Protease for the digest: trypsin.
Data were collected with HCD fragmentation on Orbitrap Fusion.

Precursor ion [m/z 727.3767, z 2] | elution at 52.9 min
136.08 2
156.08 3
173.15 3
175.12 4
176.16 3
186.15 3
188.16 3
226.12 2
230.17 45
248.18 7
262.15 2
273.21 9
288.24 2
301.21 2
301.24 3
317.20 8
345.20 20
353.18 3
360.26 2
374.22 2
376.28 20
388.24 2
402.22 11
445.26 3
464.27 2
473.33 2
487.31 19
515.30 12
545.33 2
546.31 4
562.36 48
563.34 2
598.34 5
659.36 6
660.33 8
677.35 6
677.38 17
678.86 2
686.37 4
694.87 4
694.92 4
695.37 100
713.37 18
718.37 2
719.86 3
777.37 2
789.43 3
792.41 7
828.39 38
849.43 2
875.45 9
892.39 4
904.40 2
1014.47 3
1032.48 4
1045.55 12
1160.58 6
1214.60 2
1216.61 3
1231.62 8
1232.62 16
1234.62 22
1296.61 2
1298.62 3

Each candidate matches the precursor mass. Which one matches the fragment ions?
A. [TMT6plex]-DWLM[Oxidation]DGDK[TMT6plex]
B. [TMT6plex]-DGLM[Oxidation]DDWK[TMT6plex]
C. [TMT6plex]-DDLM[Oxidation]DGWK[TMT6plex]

The answer is B. Matching b and y ions: 2 for A, 9 for B and 4 for C.

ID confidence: firm
Assignments: precursor-CH4SO++ 695.37 | y2 562.36 | cleaved tag 230.17 | b6-CH4SO 828.39 | y1 376.28 | b1 345.20 | a3 487.31 | b5-CH4SO 713.37 | y3 677.38 | b3 515.30 | y7-CH4SO 1045.55 | b2 402.22 | y5-CH4SO 875.45 | a1 317.20 | y4 792.41 | b4-CH4SO 598.34 | b6 892.39 | b7-CH4SO 1014.47 | a2 374.22 | y2-NH3 545.33 | precursor-H2O++ 718.37 | b5 777.37